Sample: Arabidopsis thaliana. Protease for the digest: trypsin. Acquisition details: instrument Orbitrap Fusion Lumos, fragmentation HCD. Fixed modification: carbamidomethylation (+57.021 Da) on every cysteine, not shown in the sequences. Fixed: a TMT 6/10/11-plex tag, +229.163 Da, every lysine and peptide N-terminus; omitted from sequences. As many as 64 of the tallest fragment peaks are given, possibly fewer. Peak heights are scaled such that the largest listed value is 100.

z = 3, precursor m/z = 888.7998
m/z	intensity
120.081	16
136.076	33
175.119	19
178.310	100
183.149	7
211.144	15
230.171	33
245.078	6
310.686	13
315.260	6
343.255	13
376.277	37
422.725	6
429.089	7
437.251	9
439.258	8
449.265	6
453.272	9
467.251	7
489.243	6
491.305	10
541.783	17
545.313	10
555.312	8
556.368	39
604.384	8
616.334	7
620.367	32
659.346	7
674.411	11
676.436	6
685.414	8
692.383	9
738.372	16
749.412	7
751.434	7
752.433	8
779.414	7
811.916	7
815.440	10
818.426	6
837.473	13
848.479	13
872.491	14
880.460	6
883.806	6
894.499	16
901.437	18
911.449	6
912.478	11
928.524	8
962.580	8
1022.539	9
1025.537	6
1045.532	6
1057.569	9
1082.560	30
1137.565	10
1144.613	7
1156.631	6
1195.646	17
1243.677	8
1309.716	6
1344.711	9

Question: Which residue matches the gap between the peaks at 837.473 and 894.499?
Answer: gap=57.026; residue=glycine (G); residue mass=57.021

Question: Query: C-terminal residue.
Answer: K (lysine).

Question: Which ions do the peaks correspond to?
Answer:
y3-CH4SO+: 556.368
y1+: 376.277
intact tag: 230.171
imm Y: 136.076
y3+: 620.367
b8+: 1082.560
b9+: 1195.646
b6+: 894.499
b1+: 343.255
y3++: 310.686
y5-CH4SO+: 848.479
b5+: 837.473
y5+: 912.478
b4+: 674.411
y7-NH3+: 1137.565
y4-CH4SO+: 685.414
y4+: 749.412
y12-NH3++: 811.916
a1+: 315.260
b7+: 1025.537

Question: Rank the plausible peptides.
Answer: IPYAYGMGLISDEIYEPM(+15.99)K, 99%

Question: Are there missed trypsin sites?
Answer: No site was missed.

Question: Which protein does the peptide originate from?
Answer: Serine carboxypeptidase-like 8 (SCPL8, Q8RUW5), residues 220 to 238; it is shared, with other genes numbering 2.

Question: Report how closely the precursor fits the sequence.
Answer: Taking 888.7950 as the calculated m/z, the error equals +5.4 ppm.